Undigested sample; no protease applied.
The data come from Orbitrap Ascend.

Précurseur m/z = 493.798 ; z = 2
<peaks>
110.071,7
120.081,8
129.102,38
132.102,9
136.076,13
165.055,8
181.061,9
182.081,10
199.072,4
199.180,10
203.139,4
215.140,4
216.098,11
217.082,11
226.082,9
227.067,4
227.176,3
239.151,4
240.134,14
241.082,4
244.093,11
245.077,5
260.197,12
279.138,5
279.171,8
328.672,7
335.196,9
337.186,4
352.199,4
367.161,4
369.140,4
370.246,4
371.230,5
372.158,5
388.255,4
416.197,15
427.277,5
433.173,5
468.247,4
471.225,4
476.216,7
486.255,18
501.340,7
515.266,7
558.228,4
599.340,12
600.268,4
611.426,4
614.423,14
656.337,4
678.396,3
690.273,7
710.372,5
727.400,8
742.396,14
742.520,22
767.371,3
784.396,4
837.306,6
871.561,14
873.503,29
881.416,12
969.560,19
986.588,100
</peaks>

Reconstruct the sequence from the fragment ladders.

Precursor (2+) at m/z 493.798: neutral mass 985.581 Da.

Beginning at water plus a proton (19.018), read the y ions from the C-terminus:
y1 132.102: +113.084 = L/I
y2 260.197: +128.095 = K
y3 388.255: +128.058 = Q
y4 501.340: +113.085 = L/I
y5 614.423: +113.083 = L/I
y6 742.520: +128.097 = K
y7 871.561: +129.041 = E
The whole peptide (MH+) lies 115.03 above the last y ion, matching D

In the b series, reading runs from the N-terminus and begins at a proton (1.007):
b2 245.077: +244.070 = a gap that fits D + E, or M(+15.99) + P (order open)
b4 486.255: +241.178 = a gap that fits K + L/I (order open)
b5 599.340: +113.085 = L/I
b6 727.400: +128.060 = Q
Step from the final b ion to the whole peptide (MH+ - H2O): 241.18 = a gap that fits K + L/I (order open)

Record: peptide DEKLIQKI, matched; mass 985.581 Da, calculated. The ladders do not distinguish L from I.

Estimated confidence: secure
Peak identities:
* 132.102 = y(1)
* 217.082 = a(2)
* 227.067 = b(2)-H2O
* 245.077 = b(2)
* 260.197 = y(2)
* 370.246 = y(3)-H2O
* 371.230 = y(3)-NH3
* 388.255 = y(3)
* 427.277 = y(7)-H2O++
* 468.247 = b(4)-H2O
* 486.255 = b(4)
* 501.340 = y(4)
* 599.340 = b(5)
* 614.423 = y(5)
* 710.372 = b(6)-NH3
* 727.400 = b(6)
* 742.520 = y(6)
* 871.561 = y(7)
* 986.588 = precursor